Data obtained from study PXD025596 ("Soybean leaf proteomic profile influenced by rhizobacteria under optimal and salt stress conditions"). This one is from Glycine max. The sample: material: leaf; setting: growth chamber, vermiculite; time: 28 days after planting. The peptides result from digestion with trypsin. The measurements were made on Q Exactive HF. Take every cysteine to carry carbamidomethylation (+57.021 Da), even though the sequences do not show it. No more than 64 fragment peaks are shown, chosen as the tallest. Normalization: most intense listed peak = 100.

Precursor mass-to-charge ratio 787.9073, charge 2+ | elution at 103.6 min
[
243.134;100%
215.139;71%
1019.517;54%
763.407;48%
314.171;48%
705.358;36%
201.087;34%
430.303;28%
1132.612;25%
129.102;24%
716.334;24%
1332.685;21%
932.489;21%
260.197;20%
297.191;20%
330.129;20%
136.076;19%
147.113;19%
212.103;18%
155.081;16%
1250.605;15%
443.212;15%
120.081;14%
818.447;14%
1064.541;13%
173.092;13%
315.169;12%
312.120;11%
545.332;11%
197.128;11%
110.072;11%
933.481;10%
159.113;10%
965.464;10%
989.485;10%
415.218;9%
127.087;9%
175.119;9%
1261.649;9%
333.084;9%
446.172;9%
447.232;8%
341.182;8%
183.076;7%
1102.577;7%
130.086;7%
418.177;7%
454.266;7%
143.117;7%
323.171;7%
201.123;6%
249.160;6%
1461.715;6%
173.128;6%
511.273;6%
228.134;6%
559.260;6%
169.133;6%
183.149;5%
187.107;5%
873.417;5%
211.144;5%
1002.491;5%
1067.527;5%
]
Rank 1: IEAELSNICDGILK, probability 0.99
Modifications: only the fixed ones; Precursor mass error: -1.3 ppm; Matched intensity: 65%; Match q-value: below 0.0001; Precursor neutral mass: 1573.800 Da
Identified fragments: 243.134 [b2], 215.139 [a2], 1019.517 [y9], 314.171 [b3], 705.358 [y6], 201.087 [int. EA], 430.303 [y4], 1132.612 [y10], 129.102 [y1-H2O], 1332.685 [y12], 932.489 [y8], 260.197 [y2], 330.129 [int. EAE], 147.113 [y1], 443.212 [b4], 818.447 [y7], 173.092 [int. EA-CO], 315.169 [int. LSN], 312.120 [int. EAE-H2O], 545.332 [y5], 415.218 [a4], 1261.649 [y11], 333.084 [int. CDG], 446.172 [int. ICDG], 183.076 [int. EA-H2O], 130.086 [y1-NH3], 201.123 [int. LS], 1461.715 [y13], 173.128 [int. LS-CO], 228.134 [int. NI], 1002.491 [y9-NH3]